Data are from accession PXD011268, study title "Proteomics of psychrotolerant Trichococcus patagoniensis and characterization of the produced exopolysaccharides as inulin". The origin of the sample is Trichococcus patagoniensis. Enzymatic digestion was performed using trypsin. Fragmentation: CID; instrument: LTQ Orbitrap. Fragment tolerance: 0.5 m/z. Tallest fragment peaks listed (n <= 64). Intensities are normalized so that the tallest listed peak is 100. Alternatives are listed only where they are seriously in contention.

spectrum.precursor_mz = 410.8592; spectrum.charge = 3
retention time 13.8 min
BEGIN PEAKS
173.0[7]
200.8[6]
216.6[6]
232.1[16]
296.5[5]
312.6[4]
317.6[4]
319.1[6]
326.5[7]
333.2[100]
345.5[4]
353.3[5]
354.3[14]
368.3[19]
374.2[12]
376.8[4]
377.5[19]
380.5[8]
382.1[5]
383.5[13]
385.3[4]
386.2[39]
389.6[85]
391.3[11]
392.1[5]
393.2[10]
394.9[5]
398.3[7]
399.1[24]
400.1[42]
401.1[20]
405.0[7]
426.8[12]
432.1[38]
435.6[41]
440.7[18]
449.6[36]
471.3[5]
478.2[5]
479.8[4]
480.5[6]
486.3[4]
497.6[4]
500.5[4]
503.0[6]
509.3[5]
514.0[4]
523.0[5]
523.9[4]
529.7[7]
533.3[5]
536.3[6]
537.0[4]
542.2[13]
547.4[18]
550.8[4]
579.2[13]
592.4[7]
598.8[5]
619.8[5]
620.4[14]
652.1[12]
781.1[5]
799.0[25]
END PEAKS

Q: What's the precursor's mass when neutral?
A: Evaluating 3 × (m/z − 1.00728) gives 1229.556 Da.

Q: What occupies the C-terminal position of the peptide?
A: Arginine (R).

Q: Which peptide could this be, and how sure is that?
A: M[Oxidation]SKEC[Carbamidomethyl]FVTGR
Match confidence: 0.99
Also possible: n/a

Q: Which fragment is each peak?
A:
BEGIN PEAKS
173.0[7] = ?
200.8[6] = ?
216.6[6] = ?
232.1[16] = y2
296.5[5] = ?
312.6[4] = ?
317.6[4] = ?
319.1[6] = ?
326.5[7] = ?
333.2[100] = y3
345.5[4] = ?
353.3[5] = ?
354.3[14] = ?
368.3[19] = ?
374.2[12] = ?
376.8[4] = ?
377.5[19] = ?
380.5[8] = ?
382.1[5] = ?
383.5[13] = ?
385.3[4] = ?
386.2[39] = ?
389.6[85] = ?
391.3[11] = b6-H2O 2+
392.1[5] = ?
393.2[10] = ?
394.9[5] = ?
398.3[7] = ?
399.1[24] = ?
400.1[42] = b6 2+
401.1[20] = ?
405.0[7] = ?
426.8[12] = ?
432.1[38] = y4
435.6[41] = ?
440.7[18] = b7-H2O 2+
449.6[36] = b7 2+
471.3[5] = ?
478.2[5] = ?
479.8[4] = ?
480.5[6] = ?
486.3[4] = ?
497.6[4] = ?
500.5[4] = ?
503.0[6] = ?
509.3[5] = ?
514.0[4] = ?
523.0[5] = ?
523.9[4] = ?
529.7[7] = ?
533.3[5] = ?
536.3[6] = ?
537.0[4] = ?
542.2[13] = y9 2+
547.4[18] = ?
550.8[4] = ?
579.2[13] = y5
592.4[7] = ?
598.8[5] = ?
619.8[5] = ?
620.4[14] = ?
652.1[12] = b5
781.1[5] = ?
799.0[25] = b6
END PEAKS

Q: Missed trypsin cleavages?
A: 1 skipped, after K3.

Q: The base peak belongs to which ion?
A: The signal at m/z 333.2 is annotated y3: the last 3 residues (TGR), charge 1+.

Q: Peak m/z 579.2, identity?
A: Peak at m/z 579.2, assigned y5: the last 5 residues (FVTGR), charge 1+.

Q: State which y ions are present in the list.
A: y2, y3, y4, y5 and y9.